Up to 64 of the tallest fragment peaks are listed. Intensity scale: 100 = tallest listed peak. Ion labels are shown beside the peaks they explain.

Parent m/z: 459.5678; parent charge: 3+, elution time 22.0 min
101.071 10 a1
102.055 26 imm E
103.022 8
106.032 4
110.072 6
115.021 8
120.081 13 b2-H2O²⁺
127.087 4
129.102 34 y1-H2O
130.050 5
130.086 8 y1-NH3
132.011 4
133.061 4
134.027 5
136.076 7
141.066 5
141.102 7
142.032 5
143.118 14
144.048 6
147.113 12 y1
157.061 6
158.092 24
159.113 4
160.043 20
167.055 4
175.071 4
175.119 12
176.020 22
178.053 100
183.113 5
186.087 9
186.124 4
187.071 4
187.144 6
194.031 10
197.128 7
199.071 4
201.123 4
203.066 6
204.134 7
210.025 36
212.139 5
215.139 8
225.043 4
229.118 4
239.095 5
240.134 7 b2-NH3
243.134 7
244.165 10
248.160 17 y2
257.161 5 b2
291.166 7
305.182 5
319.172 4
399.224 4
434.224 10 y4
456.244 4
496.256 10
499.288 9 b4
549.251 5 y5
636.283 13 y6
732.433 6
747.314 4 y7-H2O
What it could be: {"(+57.02)-AKIEIESDGETK": 0.65, "AK(+57.02)IEIESDGETK": 0.05}
The fragments leave the site open.

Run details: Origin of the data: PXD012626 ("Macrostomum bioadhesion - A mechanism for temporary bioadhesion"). The sample is from Macrostomum lignano. The peptides result from digestion with trypsin. Instrument: Q Exactive (fragmentation by HCD).